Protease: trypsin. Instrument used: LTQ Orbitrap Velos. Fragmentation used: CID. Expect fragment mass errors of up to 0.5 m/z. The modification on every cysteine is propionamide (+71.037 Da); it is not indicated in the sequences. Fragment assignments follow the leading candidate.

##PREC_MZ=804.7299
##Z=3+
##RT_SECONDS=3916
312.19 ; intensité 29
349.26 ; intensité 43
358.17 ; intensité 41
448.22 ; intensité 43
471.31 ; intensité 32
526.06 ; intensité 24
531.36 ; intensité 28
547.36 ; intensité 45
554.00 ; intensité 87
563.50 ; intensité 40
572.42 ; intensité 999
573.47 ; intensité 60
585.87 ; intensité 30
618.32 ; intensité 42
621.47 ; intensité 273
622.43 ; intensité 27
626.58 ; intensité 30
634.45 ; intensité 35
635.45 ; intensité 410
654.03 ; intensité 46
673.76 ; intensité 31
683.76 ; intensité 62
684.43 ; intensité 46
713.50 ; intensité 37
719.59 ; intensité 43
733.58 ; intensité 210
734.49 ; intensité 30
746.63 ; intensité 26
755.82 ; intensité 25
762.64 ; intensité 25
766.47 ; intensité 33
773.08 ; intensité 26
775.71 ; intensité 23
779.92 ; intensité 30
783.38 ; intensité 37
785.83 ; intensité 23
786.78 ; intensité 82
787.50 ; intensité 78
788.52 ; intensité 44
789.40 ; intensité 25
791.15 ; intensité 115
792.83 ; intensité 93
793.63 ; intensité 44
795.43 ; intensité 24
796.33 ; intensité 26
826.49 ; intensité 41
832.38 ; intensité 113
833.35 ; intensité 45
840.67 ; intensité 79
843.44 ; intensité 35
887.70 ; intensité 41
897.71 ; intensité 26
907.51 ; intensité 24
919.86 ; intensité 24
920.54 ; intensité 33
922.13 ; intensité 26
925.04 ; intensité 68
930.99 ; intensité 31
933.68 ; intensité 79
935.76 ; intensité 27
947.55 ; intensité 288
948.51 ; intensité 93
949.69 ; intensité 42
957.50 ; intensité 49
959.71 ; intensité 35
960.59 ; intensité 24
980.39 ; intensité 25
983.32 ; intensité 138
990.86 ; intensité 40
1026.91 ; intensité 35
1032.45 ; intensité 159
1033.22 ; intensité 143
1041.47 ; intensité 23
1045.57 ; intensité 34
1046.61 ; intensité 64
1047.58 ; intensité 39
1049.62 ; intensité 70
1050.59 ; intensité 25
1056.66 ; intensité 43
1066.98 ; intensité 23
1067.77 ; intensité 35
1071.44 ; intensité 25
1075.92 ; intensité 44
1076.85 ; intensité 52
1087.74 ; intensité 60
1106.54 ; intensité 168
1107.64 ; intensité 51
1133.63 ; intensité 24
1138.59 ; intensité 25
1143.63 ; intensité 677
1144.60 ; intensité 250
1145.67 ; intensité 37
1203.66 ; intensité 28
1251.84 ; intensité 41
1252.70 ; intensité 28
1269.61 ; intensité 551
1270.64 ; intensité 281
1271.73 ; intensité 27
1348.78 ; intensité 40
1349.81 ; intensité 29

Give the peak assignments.
349.26 y3 | 448.22 y4 | 618.32 y6 | 832.38 y8 | 947.55 y9 | 1046.61 y10 | 1143.63 y11 | 572.42 y11(2+) | 920.54 b7 | 1049.62 b8 | 1106.54 b9 | 554.00 b9(2+) | 1269.61 b10 | 635.45 b10(2+) | 733.58 b12(2+) | 791.15 b13(2+) | 983.32 b17(2+) | 1032.45 b18(2+) | 1133.63 b20(2+) | 833.35 y8 M+1 | 948.51 y9 M+1 | 1047.58 y10 M+1 | 1050.59 b8 M+1 | 1107.64 b9 M+1 | 1144.60 y11 M+1 | 1270.64 b10 M+1

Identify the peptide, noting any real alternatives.
VYFHYPIEGYPVDVDAVVSDK
Posterior probability: 0.99
Alternative assignments: none in contention

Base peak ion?
m/z 572.42 is due to y11(2+), that is, the last 11 residues (PVDVDAVVSDK), charge 2+.

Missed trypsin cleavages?
The peptide contains none.

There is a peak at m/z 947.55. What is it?
Peak at m/z 947.55, assigned y9: the last 9 residues (DVDAVVSDK), charge 1+.

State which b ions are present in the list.
b7, b8, b9, b10, b12, b13, b17, b18 and b20.